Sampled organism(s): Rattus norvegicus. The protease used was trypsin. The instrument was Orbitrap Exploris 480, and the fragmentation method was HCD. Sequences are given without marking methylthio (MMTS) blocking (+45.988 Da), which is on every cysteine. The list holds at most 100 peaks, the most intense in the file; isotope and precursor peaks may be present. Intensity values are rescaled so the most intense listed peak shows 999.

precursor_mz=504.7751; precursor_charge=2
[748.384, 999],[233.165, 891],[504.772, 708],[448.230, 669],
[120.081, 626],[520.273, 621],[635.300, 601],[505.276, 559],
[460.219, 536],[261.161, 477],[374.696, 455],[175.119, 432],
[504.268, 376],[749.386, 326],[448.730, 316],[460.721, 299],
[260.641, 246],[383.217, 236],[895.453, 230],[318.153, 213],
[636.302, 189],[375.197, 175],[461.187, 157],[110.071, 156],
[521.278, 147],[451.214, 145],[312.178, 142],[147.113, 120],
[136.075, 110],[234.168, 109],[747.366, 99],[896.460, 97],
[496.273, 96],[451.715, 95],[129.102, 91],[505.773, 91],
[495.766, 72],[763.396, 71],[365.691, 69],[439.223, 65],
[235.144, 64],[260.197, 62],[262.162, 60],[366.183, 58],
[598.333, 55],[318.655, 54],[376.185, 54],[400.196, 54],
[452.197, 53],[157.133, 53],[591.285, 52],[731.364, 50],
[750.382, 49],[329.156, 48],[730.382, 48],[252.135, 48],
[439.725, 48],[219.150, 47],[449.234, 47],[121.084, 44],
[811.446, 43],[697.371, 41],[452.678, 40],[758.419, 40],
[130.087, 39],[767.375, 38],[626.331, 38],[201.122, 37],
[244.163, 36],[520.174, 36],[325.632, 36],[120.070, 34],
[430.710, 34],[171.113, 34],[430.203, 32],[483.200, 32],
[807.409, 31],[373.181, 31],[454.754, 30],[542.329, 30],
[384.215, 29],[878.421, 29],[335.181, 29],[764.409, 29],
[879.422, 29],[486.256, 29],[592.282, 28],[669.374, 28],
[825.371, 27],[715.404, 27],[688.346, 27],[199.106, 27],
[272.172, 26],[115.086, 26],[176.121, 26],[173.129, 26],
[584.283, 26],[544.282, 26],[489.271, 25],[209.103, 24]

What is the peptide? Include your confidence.
1. LFLDHAHR | confident, 99%

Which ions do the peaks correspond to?
175.12 [y1+ +R] | 312.18 [y2+ +H] | 383.22 [y3+ +A] | 520.27 [y4+ +H] | 260.64 [y4++] | 635.30 [y5+ +D] | 318.15 [y5++] | 748.38 [y6+ +L] | 374.70 [y6++] | 895.45 [y7+ +F] | 448.23 [y7++] | 261.16 [b2+ +LF] | 489.27 [b4+ +LD] | 626.33 [b5+ +H] | 697.37 [b6+ +A] | 731.36 [y6-NH3+] | 365.69 [y6-H2O++] | 878.42 [y7-NH3+] | 439.22 [y7-H2O++] | 233.17 [a2+] | 598.33 [a5+] | 669.37 [a6+] | 495.77 [precursor-H2O++] | 504.77 [precursor++] | 209.10 [int HA] | 376.19 [int FLD] | 461.19 [int DHAH] | 110.07 [imm(H)] | 120.08 [imm(F)] | 121.08 [imm(F) iso1] | 176.12 [y1+ iso1] | 234.17 [a2+ iso1] | 262.16 [b2+ iso1] | 318.66 [y5++ iso1] | 375.20 [y6++ iso1] | 439.73 [y7-H2O++ iso1] | 448.73 [y7++ iso1] | 449.23 [y7++ iso2] | 505.28 [precursor++ iso1] | 505.77 [precursor++ iso2] | 521.28 [y4+ iso1] | 636.30 [y5+ iso1] | 749.39 [y6+ iso1] | 750.38 [y6+ iso2] | 879.42 [y7-NH3+ iso1] | 896.46 [y7+ iso1]

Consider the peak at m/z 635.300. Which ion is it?
You are looking at y5+ at m/z 635.300, which corresponds to the last 5 residues (DHAHR), charge 1+.

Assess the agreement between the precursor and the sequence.
Against the calculated m/z of 504.7723, the error is +5.5 ppm.